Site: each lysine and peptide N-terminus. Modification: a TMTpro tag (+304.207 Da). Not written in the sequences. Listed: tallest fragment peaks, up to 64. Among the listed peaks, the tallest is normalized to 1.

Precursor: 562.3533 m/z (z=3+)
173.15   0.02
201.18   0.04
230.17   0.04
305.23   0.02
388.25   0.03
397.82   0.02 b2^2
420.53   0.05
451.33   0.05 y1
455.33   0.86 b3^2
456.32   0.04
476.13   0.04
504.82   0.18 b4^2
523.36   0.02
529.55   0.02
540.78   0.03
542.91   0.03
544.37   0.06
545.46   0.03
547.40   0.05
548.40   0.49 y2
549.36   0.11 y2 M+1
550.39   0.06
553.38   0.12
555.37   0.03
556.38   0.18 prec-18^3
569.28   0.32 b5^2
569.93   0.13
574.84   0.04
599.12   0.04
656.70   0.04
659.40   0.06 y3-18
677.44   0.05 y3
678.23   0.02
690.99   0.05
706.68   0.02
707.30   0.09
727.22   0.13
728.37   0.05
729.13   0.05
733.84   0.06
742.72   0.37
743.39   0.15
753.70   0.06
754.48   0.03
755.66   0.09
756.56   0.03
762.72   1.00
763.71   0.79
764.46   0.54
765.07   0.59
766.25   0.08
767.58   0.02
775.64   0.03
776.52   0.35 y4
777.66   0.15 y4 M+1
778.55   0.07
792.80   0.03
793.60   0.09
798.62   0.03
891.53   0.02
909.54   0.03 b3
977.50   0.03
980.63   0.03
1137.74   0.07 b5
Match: GKDVEPK
Confidence: 0.95
Runners-up: none found
PTMs: only the fixed ones | Monoisotopic mass: 1684.0341 Da | Precursor error: +2.3 ppm | Bonds covered: 5 of 6 | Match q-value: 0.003 | Protein: Large ribosomal subunit protein eL8 (RpL7A, P46223)

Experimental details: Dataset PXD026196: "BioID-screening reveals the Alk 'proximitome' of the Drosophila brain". The origin of the sample is Drosophila melanogaster. The study maps proteins in proximity to the receptor tyrosine kinase Alk in the Drosophila larval brain by in vivo proximity labelling with BirA*, TurboID and miniTurbo fused to endogenous Alk via CRISPR/Cas9 knock-in. Biotinylated proteins were enriched on streptavidin and quantified by multiplexed TMTpro LC-MS/MS against control brains. Recorded for this sample: material: larval brain; extract: streptavidin pull-down of biotinylated proteins. Enzyme used for proteolysis: trypsin. MS/MS on Orbitrap Fusion Lumos, fragmentation by CID. Expect fragment mass errors of up to 0.5 m/z.